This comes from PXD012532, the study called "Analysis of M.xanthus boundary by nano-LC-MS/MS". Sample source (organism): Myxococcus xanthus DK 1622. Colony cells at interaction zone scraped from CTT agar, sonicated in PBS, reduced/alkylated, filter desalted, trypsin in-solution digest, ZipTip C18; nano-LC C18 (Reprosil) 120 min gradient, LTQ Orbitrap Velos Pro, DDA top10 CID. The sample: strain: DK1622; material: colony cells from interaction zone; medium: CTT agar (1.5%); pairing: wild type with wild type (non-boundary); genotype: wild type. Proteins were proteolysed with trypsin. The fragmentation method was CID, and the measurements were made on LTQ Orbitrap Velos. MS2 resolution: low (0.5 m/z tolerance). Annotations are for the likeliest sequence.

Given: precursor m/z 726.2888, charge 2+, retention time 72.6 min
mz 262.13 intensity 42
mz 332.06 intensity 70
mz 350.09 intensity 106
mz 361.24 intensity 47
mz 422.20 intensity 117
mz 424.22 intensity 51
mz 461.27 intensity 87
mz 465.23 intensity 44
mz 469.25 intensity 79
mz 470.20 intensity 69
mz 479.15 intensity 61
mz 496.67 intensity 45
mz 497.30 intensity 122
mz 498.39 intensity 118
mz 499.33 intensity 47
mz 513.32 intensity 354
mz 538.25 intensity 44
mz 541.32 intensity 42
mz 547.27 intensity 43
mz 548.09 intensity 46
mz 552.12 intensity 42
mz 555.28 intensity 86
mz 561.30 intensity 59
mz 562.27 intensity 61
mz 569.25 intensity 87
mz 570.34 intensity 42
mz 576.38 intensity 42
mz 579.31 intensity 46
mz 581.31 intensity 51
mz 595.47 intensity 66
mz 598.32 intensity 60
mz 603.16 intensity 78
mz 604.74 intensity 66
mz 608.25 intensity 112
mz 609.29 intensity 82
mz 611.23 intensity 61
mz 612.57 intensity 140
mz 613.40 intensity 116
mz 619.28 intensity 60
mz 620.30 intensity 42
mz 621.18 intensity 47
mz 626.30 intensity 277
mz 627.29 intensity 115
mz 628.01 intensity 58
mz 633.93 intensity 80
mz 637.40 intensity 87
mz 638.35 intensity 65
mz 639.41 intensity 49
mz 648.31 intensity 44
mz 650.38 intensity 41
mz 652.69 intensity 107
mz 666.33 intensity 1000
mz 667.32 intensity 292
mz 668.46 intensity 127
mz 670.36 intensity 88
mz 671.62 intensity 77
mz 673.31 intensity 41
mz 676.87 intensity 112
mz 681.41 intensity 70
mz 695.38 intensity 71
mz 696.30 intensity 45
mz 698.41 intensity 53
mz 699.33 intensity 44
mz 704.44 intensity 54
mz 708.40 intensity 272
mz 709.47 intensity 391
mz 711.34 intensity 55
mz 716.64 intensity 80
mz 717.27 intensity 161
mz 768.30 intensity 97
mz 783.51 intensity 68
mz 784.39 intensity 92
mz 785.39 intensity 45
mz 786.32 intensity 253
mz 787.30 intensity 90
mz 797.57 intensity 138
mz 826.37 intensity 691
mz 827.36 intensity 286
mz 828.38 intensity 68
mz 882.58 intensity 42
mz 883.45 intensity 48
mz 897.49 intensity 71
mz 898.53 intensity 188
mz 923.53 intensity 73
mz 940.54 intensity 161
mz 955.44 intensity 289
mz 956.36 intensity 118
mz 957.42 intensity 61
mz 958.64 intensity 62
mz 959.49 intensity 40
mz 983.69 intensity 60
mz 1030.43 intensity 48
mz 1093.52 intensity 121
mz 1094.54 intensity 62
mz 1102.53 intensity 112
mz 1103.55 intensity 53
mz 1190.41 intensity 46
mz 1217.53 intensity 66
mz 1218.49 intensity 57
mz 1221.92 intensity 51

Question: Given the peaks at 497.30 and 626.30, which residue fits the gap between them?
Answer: Gap of 129.00 observed, consistent with residue mass 129.04 for glutamate (E).

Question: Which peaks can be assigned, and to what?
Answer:
262.13 → y2
422.20 → y3
569.25 → y4
666.33 → y5
826.37 → y6
955.44 → y7
1102.53 → y8
1217.53 → y9
350.09 → b3
497.30 → b4
626.30 → b5
786.32 → b6
883.45 → b7
1030.43 → b8
1190.41 → b9
648.31 → y5-H2O
332.06 → b3-H2O
479.15 → b4-H2O
608.25 → b5-H2O
768.30 → b6-H2O
598.32 → a5
717.27 → p-H2O^2
570.34 → y4 isotope
627.29 → b5 isotope
667.32 → y5 isotope
787.30 → b6 isotope
827.36 → y6 isotope
956.36 → y7 isotope
1103.55 → y8 isotope
1218.49 → y9 isotope

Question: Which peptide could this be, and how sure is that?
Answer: FSDFEC[+57.0215]PFC[+57.0215]SR (secure)

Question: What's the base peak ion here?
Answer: The ion y5 gives the peak at m/z 666.33; it corresponds to the last 5 residues (PFCSR), charge 1+.

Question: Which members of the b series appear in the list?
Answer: b3, b4, b5, b6, b7, b8 and b9.

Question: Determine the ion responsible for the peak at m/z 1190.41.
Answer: m/z 1190.41 represents b9, namely the first 9 residues (FSDFECPFC), charge 1+.

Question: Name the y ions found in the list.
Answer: y2, y3, y4, y5, y6, y7, y8 and y9.